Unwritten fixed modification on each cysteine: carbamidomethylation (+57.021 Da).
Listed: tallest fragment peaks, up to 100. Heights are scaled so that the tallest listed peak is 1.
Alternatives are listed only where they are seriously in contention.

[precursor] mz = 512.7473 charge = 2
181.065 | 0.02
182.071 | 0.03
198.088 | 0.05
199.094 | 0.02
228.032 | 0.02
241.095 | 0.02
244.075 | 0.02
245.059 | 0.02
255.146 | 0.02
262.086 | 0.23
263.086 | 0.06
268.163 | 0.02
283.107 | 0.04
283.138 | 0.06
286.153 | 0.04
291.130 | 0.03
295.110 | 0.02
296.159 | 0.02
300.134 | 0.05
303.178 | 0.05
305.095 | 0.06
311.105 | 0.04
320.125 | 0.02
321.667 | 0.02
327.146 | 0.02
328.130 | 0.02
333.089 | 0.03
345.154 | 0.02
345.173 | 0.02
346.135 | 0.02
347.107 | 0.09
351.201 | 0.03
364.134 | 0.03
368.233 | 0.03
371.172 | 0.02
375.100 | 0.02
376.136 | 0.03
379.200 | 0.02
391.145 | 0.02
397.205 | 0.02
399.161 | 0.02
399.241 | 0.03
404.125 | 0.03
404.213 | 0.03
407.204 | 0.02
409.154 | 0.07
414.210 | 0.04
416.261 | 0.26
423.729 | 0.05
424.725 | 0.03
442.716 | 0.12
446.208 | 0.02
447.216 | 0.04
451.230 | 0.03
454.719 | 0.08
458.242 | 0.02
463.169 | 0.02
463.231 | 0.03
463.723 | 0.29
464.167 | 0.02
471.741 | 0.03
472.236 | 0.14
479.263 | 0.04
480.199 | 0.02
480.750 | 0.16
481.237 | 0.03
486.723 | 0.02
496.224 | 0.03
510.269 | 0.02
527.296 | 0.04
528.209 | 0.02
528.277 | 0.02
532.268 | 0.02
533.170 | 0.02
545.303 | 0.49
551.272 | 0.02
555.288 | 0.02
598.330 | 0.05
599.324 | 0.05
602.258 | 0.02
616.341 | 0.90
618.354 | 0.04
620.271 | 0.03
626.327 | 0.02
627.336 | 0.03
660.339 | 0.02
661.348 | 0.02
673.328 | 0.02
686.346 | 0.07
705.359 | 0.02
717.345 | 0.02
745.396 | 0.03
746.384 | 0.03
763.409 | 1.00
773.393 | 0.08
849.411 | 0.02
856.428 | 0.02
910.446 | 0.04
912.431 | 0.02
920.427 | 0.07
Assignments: y2 303.178, y3 416.261, y4 545.303, y5 616.341, y6 763.409, y7 910.446, b2 262.086, b3 409.154, y2-NH3 286.153, y3-NH3 399.241, y4-H2O 527.296, y4-NH3 528.277, y5-H2O 598.330, y6-H2O 745.396, y6-NH3 746.384, y7-NH3^2 447.216, b2-CH4SO 198.088, b2-H2O 244.075, b2-NH3 245.059, b3-CH4SO 345.154, b3-H2O 391.145, b4-NH3 463.169, precursor-CH4SO^2 480.750, internal-M(ox)F 295.110
Shortlist: {"NM(ox)FAEIQR": 0.99}
Modified residues: oxidation on M2; Precursor error: -0.7 ppm; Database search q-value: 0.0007; Protein match: Beta-xylanase (Cthe_0912, A3DDW7); Order not fixed by the main ion series: Q7-R8

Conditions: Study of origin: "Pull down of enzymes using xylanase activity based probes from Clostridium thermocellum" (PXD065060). Taxonomy: Acetivibrio thermocellus DSM 2360. The digesting enzyme was trypsin. MS used: timsTOF HT.